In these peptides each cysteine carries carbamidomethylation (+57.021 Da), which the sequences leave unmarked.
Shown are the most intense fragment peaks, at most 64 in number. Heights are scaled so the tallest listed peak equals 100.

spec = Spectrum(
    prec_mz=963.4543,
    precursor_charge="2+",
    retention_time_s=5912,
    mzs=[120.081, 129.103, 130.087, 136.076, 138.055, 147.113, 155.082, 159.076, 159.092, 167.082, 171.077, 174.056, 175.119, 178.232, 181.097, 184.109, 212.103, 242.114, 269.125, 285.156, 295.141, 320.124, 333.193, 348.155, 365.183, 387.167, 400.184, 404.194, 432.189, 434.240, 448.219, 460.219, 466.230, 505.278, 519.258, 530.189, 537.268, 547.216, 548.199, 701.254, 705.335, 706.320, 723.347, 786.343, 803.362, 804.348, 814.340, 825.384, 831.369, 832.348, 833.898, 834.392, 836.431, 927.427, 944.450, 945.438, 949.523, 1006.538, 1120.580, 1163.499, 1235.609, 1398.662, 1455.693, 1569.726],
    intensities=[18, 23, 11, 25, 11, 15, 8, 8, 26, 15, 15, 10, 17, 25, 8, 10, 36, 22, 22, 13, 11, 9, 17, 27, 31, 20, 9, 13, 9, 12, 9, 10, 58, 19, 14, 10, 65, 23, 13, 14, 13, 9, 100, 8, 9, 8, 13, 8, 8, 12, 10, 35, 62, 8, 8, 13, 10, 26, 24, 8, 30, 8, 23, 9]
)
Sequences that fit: {"ASTPNGYDNGIIWATW(+31.99)K": "90%"}
Mods: dioxidation on W16
Molecular formula: C87H124N22O28
Theoretical neutral mass: 1924.8955 Da
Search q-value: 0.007
Protein's organism: Homo sapiens
Measured neutral mass: 1924.894 Da
Explained peaks:
ion	m/z
y1 +K	147.11
y2 +W(+31.99)	365.18
y3 +T	466.23
y4 +A	537.27
y5 +W	723.35
y6 +I	836.43
y7 +I	949.52
y8 +G	1006.54
y9 +N	1120.58
y10 +D	1235.61
y11 +Y	1398.66
y12 +G	1455.69
y13 +N	1569.73
y14^2 +P	833.90
b2 +AS	159.08
y1-H2O	129.10
y1-NH3	130.09
y2-NH3	348.16
y3-H2O	448.22
y4-H2O	519.26
y5-H2O	705.34
y5-NH3	706.32
y14-NH3^2	825.38
b3-H2O	242.11
internal PN-CO	184.11
internal PN	212.10
internal PNG	269.13
internal NGI	285.16
internal TW(+31.99)	320.12
internal STPN	400.18
internal PNGY	432.19
internal PNGYD	547.22
imm. Y	136.08
imm. W	159.09

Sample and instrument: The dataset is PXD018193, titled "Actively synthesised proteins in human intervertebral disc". The biological source of the sample is Homo sapiens. Recorded for this sample: material: nucleus pulposus; treatment: ex vivo explant culture with heavy arginine and lysine in hypoxia (1% oxygen); time: 7 days; medium: arginine- and lysine-free alpha-MEM with 10% dialysed FBS, Arg6 and Lys4. The digesting enzyme was trypsin. The peptide ions were fragmented by HCD; the mass spectrometer was Orbitrap Fusion Lumos.